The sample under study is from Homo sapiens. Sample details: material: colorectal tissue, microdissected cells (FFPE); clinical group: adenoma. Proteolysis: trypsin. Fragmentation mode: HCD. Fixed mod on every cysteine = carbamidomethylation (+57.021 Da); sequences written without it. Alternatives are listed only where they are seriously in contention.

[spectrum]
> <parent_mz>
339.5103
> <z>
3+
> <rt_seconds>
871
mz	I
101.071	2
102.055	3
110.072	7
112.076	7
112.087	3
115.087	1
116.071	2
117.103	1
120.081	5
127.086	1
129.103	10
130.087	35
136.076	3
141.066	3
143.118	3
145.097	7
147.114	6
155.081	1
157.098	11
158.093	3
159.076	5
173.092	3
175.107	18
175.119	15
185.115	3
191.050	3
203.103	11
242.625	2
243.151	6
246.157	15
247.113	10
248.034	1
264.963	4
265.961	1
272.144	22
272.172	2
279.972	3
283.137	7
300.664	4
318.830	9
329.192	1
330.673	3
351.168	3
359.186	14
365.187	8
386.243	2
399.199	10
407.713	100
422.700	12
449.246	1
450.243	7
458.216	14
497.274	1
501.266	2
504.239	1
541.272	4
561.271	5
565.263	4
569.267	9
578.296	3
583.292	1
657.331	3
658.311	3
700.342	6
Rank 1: TTPGREEAR 99%
Modified residues: none; Theoretical neutral mass: 1015.5047 Da; Precursor mass error: +4.3 ppm; Backbone bonds with an ion: 6 of 8; Protein: Apolipoprotein B receptor (APOBR, Q0VD83); Taxon: Homo sapiens; Order not shown by the fragments: none
Fragment assignments: imm(E) (102.06), imm(R-NH3) (112.09), internal PG-CO (127.09), internal PG (155.08), y1-NH3 (158.09), a2 (175.11), y1 (175.12), b2 (203.10), y2 (246.16), y7+++ (272.14), y5++ (330.67), y6++ (359.19), y7-NH3++ (399.20), y7++ (407.71), y4 (504.24), internal PGREE (569.27), y6-NH3 (700.34)